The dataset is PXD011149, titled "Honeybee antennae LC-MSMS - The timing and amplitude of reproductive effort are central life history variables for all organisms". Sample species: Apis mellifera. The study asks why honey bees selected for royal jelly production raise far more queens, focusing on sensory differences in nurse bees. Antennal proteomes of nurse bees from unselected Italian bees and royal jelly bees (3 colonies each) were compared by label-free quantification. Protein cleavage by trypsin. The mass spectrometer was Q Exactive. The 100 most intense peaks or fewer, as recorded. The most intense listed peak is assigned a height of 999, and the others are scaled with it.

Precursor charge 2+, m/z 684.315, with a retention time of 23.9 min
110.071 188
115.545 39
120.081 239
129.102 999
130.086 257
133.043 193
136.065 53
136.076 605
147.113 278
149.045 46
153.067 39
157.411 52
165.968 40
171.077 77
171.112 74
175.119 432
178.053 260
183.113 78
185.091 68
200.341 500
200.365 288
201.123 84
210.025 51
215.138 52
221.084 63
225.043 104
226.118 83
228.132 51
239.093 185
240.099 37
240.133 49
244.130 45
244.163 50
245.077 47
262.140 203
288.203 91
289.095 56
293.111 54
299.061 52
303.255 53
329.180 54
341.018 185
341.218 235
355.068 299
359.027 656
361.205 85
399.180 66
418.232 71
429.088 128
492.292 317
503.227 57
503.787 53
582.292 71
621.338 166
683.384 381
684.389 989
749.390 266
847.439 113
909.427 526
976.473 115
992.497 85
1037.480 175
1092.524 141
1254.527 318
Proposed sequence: IGC[Carbamidomethyl]QC[Carbamidomethyl]QEGFLR [99%]
Modifications: carbamidomethylation on C3 and carbamidomethylation on C5; Theoretical neutral mass: 1366.6122 Da; Share of listed intensity explained: 24%; Backbone bonds with an ion: 9 of 10; Observed mass: 1366.615 Da; Stretches of unproven order: G8-F9
Peak labels: 120.081 is imm. F; 133.043 is imm. C(cam); 171.112 is b2; 175.119 is y1; 288.203 is y2; 492.292 is y4; 621.338 is y5; 749.390 is y6; 909.427 is y7; 1037.480 is y8; 1254.527 is y10